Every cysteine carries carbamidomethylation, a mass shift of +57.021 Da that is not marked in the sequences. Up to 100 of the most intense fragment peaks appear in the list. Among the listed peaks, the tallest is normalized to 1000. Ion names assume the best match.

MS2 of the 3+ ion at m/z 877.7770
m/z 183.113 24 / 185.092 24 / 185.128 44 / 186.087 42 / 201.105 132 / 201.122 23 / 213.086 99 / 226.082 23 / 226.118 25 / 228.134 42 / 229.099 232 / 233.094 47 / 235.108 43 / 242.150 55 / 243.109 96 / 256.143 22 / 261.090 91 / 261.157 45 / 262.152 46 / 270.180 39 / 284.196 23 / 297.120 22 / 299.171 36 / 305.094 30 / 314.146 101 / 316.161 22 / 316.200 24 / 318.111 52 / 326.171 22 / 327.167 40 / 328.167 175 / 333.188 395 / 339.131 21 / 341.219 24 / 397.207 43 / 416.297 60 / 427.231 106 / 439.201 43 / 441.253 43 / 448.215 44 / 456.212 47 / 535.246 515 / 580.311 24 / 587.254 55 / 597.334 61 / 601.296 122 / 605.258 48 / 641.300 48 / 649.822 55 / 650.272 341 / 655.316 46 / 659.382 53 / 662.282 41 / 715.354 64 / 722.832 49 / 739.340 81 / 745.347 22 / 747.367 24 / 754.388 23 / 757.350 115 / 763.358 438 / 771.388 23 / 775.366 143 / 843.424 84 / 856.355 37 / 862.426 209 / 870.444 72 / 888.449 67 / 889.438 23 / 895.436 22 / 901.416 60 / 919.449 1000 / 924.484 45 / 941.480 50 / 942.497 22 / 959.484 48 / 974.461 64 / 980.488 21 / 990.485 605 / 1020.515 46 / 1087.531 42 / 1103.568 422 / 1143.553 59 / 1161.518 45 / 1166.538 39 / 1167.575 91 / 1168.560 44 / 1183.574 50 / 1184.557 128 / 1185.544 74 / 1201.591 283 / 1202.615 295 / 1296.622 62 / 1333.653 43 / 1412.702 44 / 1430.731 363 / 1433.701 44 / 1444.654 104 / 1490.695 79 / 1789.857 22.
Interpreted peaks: nothing assigned
Likeliest peptide: none found
Precursor neutral mass: 2630.309 Da

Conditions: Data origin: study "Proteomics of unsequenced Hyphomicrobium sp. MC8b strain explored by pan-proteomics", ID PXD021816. The sample under study is from Hyphomicrobium sp. MC8b. Experimental condition: strain: MC8b; material: cells; medium: mineral minimal medium; time: exponential phase; genome: PRJEB40967. The protease used was trypsin. Instrument used: Q Exactive HF.